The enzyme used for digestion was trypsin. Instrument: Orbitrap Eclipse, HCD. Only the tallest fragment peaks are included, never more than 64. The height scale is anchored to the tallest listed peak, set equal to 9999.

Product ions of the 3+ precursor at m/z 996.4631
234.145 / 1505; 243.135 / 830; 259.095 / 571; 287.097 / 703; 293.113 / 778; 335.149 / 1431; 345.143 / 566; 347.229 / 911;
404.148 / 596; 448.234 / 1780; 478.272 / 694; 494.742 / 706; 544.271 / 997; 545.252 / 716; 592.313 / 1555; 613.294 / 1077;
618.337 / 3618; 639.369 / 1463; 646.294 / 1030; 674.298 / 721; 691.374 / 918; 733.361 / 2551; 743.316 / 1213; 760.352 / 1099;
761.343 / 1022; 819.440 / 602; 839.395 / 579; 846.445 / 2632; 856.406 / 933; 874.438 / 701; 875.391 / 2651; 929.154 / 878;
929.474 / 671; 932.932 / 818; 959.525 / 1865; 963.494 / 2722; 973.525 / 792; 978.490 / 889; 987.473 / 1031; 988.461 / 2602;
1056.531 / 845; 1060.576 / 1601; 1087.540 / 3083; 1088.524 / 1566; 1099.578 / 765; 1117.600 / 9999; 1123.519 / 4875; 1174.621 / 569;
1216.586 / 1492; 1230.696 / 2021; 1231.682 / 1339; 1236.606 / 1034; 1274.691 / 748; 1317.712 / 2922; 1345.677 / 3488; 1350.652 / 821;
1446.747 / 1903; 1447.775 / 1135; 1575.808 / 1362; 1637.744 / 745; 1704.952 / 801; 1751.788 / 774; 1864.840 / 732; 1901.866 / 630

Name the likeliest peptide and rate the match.
HSSTTVFDLVEEYENIC[+57.0215]GSQVNMLSK
Confidence in the match: 0.99

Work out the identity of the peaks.
y2: 234.145
y3: 347.229
y4: 478.272
b9^2+: 494.742
b10^2+: 544.271
y5: 592.313
b6: 613.294
y6: 691.374
b7: 760.352
y7: 819.440
b8: 875.391
b16^2+: 932.932
y9: 963.494
b9: 988.461
b10: 1087.540
y10: 1123.519
b11: 1216.586
y11: 1236.606
y12: 1350.652
b14: 1637.744
b15: 1751.788
b16: 1864.840

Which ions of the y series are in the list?
y2, y3, y4, y5, y6, y7, y9, y10, y11 and y12.

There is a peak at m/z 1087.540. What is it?
Assignment for m/z 1087.540: b10, i.e. the first 10 residues (HSSTTVFDLV), charge 1+.